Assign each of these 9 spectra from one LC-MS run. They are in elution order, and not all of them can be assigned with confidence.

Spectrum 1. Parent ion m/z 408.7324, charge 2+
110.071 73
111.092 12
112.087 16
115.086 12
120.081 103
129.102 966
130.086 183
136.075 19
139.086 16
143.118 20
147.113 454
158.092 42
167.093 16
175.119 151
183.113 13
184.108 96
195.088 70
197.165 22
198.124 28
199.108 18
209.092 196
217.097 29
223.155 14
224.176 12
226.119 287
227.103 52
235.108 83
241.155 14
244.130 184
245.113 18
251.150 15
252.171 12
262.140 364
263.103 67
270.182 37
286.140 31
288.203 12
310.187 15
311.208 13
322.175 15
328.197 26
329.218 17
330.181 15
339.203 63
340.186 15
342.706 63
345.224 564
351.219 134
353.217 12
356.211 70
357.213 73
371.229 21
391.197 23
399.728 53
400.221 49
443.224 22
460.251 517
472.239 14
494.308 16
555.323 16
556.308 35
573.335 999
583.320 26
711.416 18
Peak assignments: 112.09 (immonium R-NH3), 158.09 (y1-NH3), 175.12 (y1), 226.12 (b2-H2O), 227.10 (b2-NH3), 244.13 (b2), 286.14 (internal LDG), 288.20 (y2), 328.20 (y3-NH3), 329.22 (a3), 339.20 (b3-H2O), 340.19 (b3-NH3), 342.71 (y6-NH3^2), 345.22 (y3), 351.22 (y6^2), 357.21 (b3), 399.73 (precursor-H2O^2), 400.22 (precursor-NH3^2), 443.22 (y4-NH3), 460.25 (y4), 472.24 (b4), 555.32 (y5-H2O), 556.31 (y5-NH3), 573.34 (y5)
Proposed peptides:
1. DKLDGIR: secure, 99%
Precursor mass error: +0.2 ppm | Cleavages seen: 6 of 6 | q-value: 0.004

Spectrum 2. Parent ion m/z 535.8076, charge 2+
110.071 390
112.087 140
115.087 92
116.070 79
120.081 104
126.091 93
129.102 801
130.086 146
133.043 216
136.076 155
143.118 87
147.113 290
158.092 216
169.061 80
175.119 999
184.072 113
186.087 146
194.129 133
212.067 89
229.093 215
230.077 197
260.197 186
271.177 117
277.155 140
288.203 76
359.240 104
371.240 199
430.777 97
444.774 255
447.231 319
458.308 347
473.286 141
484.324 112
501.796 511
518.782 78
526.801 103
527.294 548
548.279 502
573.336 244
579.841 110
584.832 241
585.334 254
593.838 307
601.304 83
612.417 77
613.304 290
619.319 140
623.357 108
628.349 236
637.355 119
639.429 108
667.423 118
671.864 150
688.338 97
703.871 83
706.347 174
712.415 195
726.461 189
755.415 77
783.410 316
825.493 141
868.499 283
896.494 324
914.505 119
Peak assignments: 112.09 (immonium R-NH3), 158.09 (y1-NH3), 175.12 (y1), 212.07 (b2-NH3), 229.09 (b2), 271.18 (y2-NH3), 288.20 (y2), 359.24 (y3), 458.31 (y4), 526.80 (precursor-H2O^2), 527.29 (precursor-NH3^2), 573.34 (y5), 613.30 (b5), 712.42 (y6-NH3), 755.42 (a7), 783.41 (b7), 825.49 (y7-NH3), 868.50 (a8), 896.49 (b8)
Proposed peptides:
1. NNIRDVALR: secure, 99%
Precursor mass error: +1.3 ppm | Cleavages seen: 6 of 8 | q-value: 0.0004

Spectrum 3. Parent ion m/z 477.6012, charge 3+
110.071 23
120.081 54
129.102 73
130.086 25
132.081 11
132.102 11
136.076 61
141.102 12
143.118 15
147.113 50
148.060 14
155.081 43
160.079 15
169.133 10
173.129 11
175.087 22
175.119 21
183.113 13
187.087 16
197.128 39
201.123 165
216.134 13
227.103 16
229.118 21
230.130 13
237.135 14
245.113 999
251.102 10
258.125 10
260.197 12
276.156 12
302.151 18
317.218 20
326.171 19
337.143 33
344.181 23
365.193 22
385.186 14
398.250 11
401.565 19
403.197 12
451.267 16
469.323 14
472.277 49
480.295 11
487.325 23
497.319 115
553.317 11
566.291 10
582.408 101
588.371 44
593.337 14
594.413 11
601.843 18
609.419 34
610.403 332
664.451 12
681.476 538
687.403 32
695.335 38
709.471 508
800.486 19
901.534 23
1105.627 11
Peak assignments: 120.08 (immonium F), 129.10 (y1-H2O), 130.09 (y1-NH3), 147.11 (y1), 201.12 (a2), 229.12 (b2), 276.16 (y2), 326.17 (b3), 401.57 (y11^3), 451.27 (y8^2), 472.28 (y4), 553.32 (y10^2), 601.84 (y11^2), 687.40 (y6), 800.49 (y7), 901.53 (y8), 1105.63 (y10)
Proposed peptides:
1. DLPGFTISKPVEK: probable, 90%
Precursor mass error: +0.1 ppm | Cleavages seen: 8 of 12 | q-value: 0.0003

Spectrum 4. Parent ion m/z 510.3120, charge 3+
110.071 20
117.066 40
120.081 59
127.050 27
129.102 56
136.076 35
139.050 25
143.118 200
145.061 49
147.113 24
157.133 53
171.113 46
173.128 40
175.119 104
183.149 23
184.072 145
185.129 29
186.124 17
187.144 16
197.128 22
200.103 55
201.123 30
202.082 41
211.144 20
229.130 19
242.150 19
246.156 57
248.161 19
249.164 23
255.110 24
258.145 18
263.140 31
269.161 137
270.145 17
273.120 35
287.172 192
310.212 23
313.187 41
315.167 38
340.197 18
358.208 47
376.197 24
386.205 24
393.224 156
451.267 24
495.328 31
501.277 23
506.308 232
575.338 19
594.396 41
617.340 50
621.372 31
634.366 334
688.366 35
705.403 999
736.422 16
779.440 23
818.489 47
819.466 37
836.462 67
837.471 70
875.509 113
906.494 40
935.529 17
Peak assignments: 136.08 (immonium Y), 175.12 (y1), 186.12 (b2), 273.12 (internal GGTG), 310.21 (internal VPI), 313.19 (internal VVGG), 315.17 (internal VGGT), 451.27 (y3), 495.33 (b5), 594.40 (b6), 621.37 (y5), 779.44 (y7), 836.46 (y8), 837.47 (y8+i), 935.53 (y9)
Proposed peptides:
1. GKVPIVVGGTGLYIR: secure, 99%
Precursor mass error: +0.3 ppm | Cleavages seen: 8 of 14 | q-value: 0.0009

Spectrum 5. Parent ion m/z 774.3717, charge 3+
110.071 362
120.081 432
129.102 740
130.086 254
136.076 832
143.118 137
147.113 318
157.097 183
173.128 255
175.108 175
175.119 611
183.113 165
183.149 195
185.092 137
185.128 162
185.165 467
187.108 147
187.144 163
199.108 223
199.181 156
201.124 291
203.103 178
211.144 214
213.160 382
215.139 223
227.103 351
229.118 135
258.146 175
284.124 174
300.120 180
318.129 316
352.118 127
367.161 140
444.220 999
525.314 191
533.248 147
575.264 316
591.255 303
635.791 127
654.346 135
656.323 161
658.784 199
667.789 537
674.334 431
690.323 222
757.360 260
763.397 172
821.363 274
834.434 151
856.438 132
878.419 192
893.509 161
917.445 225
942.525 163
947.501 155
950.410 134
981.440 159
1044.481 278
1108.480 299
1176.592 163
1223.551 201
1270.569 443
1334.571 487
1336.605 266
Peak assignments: 175.11 (a2), 175.12 (y1), 185.09 (b2-H2O), 203.10 (b2), 258.15 (internal VTG), 284.12 (internal PEG), 300.12 (b3-H2O), 318.13 (b3), 444.22 (y4), 575.26 (b6), 591.26 (y5), 635.79 (y12-CH4SO^2), 656.32 (b7-H2O), 658.78 (y12-H2O^2), 667.79 (y12^2), 674.33 (b7), 690.32 (y6), 757.36 (y7-CH4SO), 821.36 (y7), 856.44 (b9-H2O), 950.41 (y8), 1044.48 (y10-CH4SO), 1108.48 (y10), 1270.57 (y12-CH4SO), 1334.57 (y12)
Proposed peptides:
1. TTDVTGVVTLPEGTEMVM[Oxidation]PGDR: secure, 99%
Precursor mass error: +0.3 ppm | Cleavages seen: 12 of 21

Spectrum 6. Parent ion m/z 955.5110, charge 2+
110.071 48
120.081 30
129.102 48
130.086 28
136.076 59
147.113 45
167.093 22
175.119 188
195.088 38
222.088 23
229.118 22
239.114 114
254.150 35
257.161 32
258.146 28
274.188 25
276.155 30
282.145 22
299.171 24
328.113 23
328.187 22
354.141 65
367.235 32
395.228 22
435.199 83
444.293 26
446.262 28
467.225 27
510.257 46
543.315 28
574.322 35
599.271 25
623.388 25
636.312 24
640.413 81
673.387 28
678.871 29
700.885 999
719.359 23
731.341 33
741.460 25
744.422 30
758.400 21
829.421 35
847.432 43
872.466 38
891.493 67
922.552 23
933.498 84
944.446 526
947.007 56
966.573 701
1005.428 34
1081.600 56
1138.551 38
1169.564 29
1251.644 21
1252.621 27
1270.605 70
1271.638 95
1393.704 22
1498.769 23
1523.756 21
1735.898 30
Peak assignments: 136.08 (immonium Y), 175.12 (y1), 229.12 (internal LD), 254.15 (a3), 257.16 (y2-NH3), 274.19 (y2), 282.15 (b3), 328.19 (internal VLD), 367.24 (a4), 395.23 (b4), 435.20 (internal DYR), 444.29 (y4), 510.26 (b5), 623.39 (y6-NH3), 640.41 (y6), 700.89 (y12^2), 741.46 (y7), 758.40 (y13^2), 829.42 (b7), 944.45 (b8), 966.57 (y9), 1081.60 (y10), 1169.56 (b10), 1270.61 (b11), 1498.77 (y13-NH3), 1523.76 (b14), 1735.90 (b16)
Proposed peptides:
1. [Gln->pyro-Glu]-QAVLDYRDPQTPVGIVR: secure, 99%
Precursor mass error: +0.9 ppm | Cleavages seen: 11 of 16 | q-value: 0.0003

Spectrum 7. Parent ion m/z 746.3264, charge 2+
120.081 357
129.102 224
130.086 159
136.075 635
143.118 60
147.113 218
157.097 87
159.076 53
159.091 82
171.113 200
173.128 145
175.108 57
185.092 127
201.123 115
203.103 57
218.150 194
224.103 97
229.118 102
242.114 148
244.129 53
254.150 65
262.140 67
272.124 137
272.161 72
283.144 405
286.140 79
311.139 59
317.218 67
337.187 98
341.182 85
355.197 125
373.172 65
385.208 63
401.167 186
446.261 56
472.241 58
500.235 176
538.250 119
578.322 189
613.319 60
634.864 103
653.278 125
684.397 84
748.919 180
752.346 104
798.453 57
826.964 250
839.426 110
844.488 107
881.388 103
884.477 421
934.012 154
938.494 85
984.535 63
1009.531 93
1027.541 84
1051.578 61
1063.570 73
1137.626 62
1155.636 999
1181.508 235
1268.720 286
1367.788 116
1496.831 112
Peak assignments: 120.08 (immonium F), 129.10 (y1-H2O), 130.09 (y1-NH3), 136.08 (immonium Y), 147.11 (y1), 159.09 (immonium W), 244.13 (y2-H2O), 262.14 (y2), 283.14 (a2), 311.14 (b2), 373.17 (y3-H2O), 538.25 (y4), 653.28 (y5), 752.35 (y6), 881.39 (y7), 1181.51 (y10)
Proposed peptides:
1. YFGGWEVDFEDK: secure, 99%
Precursor mass error: +1.9 ppm | Cleavages seen: 7 of 11 | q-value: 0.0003

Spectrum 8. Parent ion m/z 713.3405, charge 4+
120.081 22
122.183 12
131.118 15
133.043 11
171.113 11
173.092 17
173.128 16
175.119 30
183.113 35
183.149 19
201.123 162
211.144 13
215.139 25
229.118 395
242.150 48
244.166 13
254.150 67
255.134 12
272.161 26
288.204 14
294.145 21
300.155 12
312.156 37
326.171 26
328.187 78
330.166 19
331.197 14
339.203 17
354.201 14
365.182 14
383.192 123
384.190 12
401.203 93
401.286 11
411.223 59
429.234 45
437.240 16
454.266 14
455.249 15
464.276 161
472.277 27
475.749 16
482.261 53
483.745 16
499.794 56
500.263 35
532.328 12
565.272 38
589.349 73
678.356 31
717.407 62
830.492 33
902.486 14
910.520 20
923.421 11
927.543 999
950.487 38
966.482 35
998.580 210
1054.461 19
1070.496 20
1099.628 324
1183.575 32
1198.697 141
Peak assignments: 120.08 (immonium F), 133.04 (immonium C(cam)), 175.12 (y1), 483.75 (y8^2), 565.27 (b6), 678.36 (b7), 902.49 (y8-CH4SO), 966.48 (y8), 1054.46 (b10)
Proposed peptides:
1. HAGAEVIC[Carbamidomethyl]TDVGMAFPLDPPELM[Oxidation]AHR: outside chance, 35%
2. HAGAEVIC[Carbamidomethyl]TDVGM[Oxidation]AFPLDPPELMAHR: outside chance, 20%
These differ only in where the modification sits.
Probable co-eluting peptide: VEVTAPLQGMILR, charge 2, m/z 713.91; its peaks: 229.12 (b2), 288.20 (y2), 328.19 (b3), 401.29 (y3), 429.23 (b4), 532.33 (y4), 589.35 (y5), 717.41 (y6), 830.49 (y7), 927.54 (y8), 998.58 (y9), 1099.63 (y10), 1198.70 (y11)

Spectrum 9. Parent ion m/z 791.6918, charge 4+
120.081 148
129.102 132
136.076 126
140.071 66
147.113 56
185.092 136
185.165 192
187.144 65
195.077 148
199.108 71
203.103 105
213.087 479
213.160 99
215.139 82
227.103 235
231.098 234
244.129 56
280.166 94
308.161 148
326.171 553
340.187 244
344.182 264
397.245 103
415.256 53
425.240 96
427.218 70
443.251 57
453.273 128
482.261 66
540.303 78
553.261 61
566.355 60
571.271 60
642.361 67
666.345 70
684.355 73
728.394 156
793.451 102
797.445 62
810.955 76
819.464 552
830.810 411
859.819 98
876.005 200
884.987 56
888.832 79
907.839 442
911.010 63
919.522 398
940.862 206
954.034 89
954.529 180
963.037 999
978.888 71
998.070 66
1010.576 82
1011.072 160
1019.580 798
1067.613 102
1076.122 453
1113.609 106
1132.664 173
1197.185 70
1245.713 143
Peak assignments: 185.09 (internal SP), 185.17 (internal LV-CO), 187.14 (internal TL-CO), 199.11 (internal PE-CO), 203.10 (a2), 213.09 (b2-H2O), 213.16 (internal LV), 215.14 (internal TL), 227.10 (internal PE), 231.10 (b2), 244.13 (internal VGS), 326.17 (b3-H2O), 340.19 (internal PEL), 344.18 (b3), 415.26 (a4), 425.24 (b4-H2O), 427.22 (internal SPEL), 443.25 (b4), 453.27 (internal PELL), 482.26 (b5-H2O), 566.36 (internal PELLL), 642.36 (y18^3), 810.96 (y15-NH3^2), 819.46 (y15^2), 830.81 (y23^3), 859.82 (y24^3), 876.01 (y16^2), 888.83 (y25^3), 907.84 (y26^3), 911.01 (y17-NH3^2), 919.52 (y17^2), 940.86 (y27^3), 954.03 (y18-H2O^2), 954.53 (y18-NH3^2), 963.04 (y18^2), 1010.58 (y19-H2O^2), 1011.07 (y19-NH3^2), 1019.58 (y19^2), 1067.61 (y20-NH3^2), 1076.12 (y20^2), 1132.66 (y21^2), 1197.19 (y22^2), 1245.71 (y23^2)
Proposed peptides:
1. ETLVGSSPELLLSSIGSQIQTRPIAGTRPR: probable, 90%
Precursor mass error: +0.6 ppm | Cleavages seen: 14 of 29 | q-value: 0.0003

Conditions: The proteins had been digested by trypsin. Which instrument and fragmentation? Orbitrap Exploris 480 and HCD.